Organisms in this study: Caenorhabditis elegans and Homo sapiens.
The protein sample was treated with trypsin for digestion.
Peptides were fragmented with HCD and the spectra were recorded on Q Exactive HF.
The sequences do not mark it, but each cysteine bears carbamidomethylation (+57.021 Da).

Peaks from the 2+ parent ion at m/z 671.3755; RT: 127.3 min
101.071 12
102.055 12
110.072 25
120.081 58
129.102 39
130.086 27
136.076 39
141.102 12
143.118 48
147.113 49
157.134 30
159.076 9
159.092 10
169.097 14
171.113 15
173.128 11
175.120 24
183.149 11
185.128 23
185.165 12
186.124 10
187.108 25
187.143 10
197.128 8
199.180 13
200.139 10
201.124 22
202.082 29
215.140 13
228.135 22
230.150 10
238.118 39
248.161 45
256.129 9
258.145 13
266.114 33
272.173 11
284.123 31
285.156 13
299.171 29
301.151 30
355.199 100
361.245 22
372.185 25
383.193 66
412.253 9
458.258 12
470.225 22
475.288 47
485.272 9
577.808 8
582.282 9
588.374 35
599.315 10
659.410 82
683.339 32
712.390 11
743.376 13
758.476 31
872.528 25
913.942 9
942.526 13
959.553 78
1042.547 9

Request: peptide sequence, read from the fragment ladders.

Charge 2+ and m/z 671.3755 put the neutral mass of the precursor at 1340.736 Da.

From a start of water plus a proton (19.018), the y ions read from the C-terminal end:
y1 147.113: +128.095 = K
y2 248.161: +101.048 = T
y3 361.245: +113.084 = L/I
y4 475.288: +114.043 = N
y5 588.374: +113.086 = L/I
y6 659.410: +71.036 = A
y7 758.476: +99.066 = V
y8 872.528: +114.052 = N
y9 959.553: +87.025 = S
The last y ion falls 382.19 short of MH+, which corresponds to an unassigned stretch

The b-ion series, read from the N-terminus, with a start of 1.007 (one proton):
b? 284.123: +283.116 = tentatively P + W, order unknown
b? 383.193: +99.070 = V
b? 470.225: +87.032 = S
b? 683.339: +213.114 = tentatively G + R, or N + V, order unknown

Together the steps give {283.116}VSNVALNLTK, with each open stretch written as its mass. L is written for L/I.

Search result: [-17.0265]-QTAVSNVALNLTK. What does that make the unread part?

The gap of 283.116 is [-17.0265]-QTA, calculated 283.117.
Peptide mass: 1340.730 Da (calculated).

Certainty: 99%
What each peak is: 101.07: imm. Q, 129.10: y1-H2O, 130.09: y1-NH3, 143.12: int AV-CO, 147.11: y1, 157.13: int AL-CO, 169.10: int VS-H2O, 171.11: int AV, 185.13: int AL, 187.11: int VS, 187.14: int LT-CO, 197.13: int LT-H2O, 200.14: int LN-CO, 202.08: int SN, 215.14: int LT, 228.14: int LN, 230.15: y2-H2O, 248.16: y2, 256.13: a3, 258.15: int AVS, 266.11: b3-H2O, 284.12: b3, 285.16: int NVA, 299.17: int ALN, 301.15: int VSN, 355.20: a4, 361.25: y3, 383.19: b4, 412.25: int ALNL, 458.26: y4-NH3, 470.23: b5, 475.29: y4, 588.37: y5, 659.41: y6, 683.34: b7, 758.48: y7, 872.53: y8, 942.53: y9-NH3, 959.55: y9